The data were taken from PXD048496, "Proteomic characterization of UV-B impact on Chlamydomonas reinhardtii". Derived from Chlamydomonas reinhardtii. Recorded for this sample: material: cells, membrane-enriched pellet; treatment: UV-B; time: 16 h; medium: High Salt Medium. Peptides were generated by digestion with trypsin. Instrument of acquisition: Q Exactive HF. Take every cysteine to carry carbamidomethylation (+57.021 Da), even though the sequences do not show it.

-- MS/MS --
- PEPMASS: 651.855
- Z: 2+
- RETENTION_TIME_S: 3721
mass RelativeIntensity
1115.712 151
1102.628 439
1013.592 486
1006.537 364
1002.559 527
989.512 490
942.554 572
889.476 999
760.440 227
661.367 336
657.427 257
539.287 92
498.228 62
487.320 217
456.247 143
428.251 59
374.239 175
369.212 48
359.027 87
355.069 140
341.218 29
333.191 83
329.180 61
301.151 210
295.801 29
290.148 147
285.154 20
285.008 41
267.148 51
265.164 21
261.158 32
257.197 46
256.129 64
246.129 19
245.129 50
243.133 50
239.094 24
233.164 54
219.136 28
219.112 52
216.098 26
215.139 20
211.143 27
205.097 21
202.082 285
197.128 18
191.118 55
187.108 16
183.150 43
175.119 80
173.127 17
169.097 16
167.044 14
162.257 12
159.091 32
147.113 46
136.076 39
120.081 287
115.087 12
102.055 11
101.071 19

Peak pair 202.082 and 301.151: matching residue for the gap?
Here the gap is 99.069, a match for valine (V) with its residue mass of 99.068.

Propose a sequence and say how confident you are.
SNVLEVSQLWK
Certainty: 99%

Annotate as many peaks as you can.
immonium Q at 101.07; immonium E at 102.06; y1 at 147.11; immonium W at 159.09; b2 at 202.08; b3 at 301.15; int. SQL at 329.18; y2 at 333.19; int. VSQL at 428.25; int. NVLE at 456.25; y5 at 661.37; y6 at 760.44; y7 at 889.48; y8 at 1002.56
Probable co-eluting peptide: AAFAGDIVAIGGLK (2+), giving b3 at 290.15; y4 at 374.24; y5 at 487.32; y7 at 657.43; y11 at 1013.59